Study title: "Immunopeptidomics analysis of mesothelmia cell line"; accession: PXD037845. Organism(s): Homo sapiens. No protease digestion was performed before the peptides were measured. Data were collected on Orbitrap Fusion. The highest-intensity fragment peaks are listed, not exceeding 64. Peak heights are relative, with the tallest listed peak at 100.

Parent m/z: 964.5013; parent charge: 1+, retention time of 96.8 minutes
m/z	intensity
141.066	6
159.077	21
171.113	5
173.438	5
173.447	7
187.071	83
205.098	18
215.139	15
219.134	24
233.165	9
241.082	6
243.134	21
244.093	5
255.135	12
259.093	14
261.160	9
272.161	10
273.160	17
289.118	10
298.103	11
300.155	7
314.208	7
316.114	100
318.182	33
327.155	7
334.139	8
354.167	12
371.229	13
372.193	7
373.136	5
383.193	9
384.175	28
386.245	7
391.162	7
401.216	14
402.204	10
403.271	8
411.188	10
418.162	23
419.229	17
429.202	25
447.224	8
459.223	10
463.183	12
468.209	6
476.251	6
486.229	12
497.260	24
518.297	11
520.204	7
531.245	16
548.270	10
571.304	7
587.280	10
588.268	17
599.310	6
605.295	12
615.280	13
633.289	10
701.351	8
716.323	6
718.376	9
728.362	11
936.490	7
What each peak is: a2 at 159.08 | b2 at 187.07 | y2 at 219.13 | internal GLT at 272.16 | y3-H2O at 314.21 | b3 at 316.11 | internal LFG at 318.18 | y4-H2O at 371.23 | b4-H2O at 411.19 | internal FGLT at 419.23 | b4 at 429.20 | internal ELFG at 447.22 | y5-H2O at 518.30 | a6 at 605.30 | b6-H2O at 615.28 | b6 at 633.29 | b7-H2O at 728.36
Best candidate: GEELFGLTV, probability 0.99
Elemental formula: C44H69N9O15; Theoretical neutral mass: 963.4913 Da; Precursor error: +2.8 ppm; Intensity explained: 45%; Backbone bonds with an ion: 5 of 8; Order not fixed by the main ion series: G1-E2, F5-G6, T8-V9